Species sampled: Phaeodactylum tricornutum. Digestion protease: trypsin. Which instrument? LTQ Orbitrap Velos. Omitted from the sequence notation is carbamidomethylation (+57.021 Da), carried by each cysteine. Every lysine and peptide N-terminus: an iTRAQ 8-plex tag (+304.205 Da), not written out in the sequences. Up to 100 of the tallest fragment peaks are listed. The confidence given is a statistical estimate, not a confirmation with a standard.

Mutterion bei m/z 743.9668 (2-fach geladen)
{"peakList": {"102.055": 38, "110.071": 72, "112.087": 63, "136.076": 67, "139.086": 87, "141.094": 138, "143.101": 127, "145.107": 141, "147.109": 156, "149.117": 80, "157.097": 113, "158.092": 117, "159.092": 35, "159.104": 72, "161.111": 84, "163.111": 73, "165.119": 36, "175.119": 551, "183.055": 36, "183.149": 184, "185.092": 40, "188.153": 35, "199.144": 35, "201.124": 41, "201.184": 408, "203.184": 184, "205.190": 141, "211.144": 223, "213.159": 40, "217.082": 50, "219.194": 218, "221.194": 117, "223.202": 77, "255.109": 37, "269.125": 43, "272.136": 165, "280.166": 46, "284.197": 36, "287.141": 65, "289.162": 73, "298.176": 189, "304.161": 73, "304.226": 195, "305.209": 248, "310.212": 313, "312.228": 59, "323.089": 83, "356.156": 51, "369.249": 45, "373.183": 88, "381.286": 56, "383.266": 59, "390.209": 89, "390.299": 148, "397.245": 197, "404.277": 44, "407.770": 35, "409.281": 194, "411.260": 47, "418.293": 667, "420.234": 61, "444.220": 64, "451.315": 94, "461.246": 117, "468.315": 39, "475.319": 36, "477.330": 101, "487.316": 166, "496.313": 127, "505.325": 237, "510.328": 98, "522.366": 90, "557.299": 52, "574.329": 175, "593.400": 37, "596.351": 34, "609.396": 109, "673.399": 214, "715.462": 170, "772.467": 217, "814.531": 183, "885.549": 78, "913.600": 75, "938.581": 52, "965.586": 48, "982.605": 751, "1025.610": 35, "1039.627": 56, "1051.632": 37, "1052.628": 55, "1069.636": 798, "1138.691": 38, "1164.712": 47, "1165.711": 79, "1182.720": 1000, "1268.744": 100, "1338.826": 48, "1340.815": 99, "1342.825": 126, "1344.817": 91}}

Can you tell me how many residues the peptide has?
11 residues long.

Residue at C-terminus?
The residue is arginine (R).

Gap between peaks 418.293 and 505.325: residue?
Observed 87.032, residue mass 87.032, matched to serine (S).

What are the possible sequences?
- LSPIVVLATNR	99%

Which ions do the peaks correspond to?
175.12 -> y1, 289.16 -> y2, 390.21 -> y3, 461.25 -> y4, 574.33 -> y5, 673.40 -> y6, 772.47 -> y7, 885.55 -> y8, 982.61 -> y9, 1069.64 -> y10, 418.29 -> b1, 505.33 -> b2, 715.46 -> b4, 814.53 -> b5, 913.60 -> b6, 158.09 -> y1-NH3, 272.14 -> y2-NH3, 373.18 -> y3-NH3, 444.22 -> y4-NH3, 557.30 -> y5-NH3, 965.59 -> y9-NH3, 1051.63 -> y10-H2O, 487.32 -> b2-H2O, 390.30 -> a1, 477.33 -> a2, 157.10 -> internal SP-CO, 183.15 -> internal PI-CO, 185.09 -> internal SP, 199.14 -> internal VV, 211.14 -> internal PI, 213.16 -> internal IV, 280.17 -> internal SPI-H2O, 284.20 -> internal VLA, 298.18 -> internal SPI, 310.21 -> internal PIV, 312.23 -> internal IVV, 383.27 -> internal VVLA, 397.25 -> internal SPIV, 409.28 -> internal PIVV, 522.37 -> internal PIVVL, 593.40 -> internal PIVVLA, 112.09 -> Imm-R-NH3

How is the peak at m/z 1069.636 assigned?
m/z: 1069.636 | Ion: y10 | Description: the last 10 residues (SPIVVLATNR), charge 1+

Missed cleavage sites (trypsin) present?
No.

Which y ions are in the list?
y1, y2, y3, y4, y5, y6, y7, y8, y9 and y10.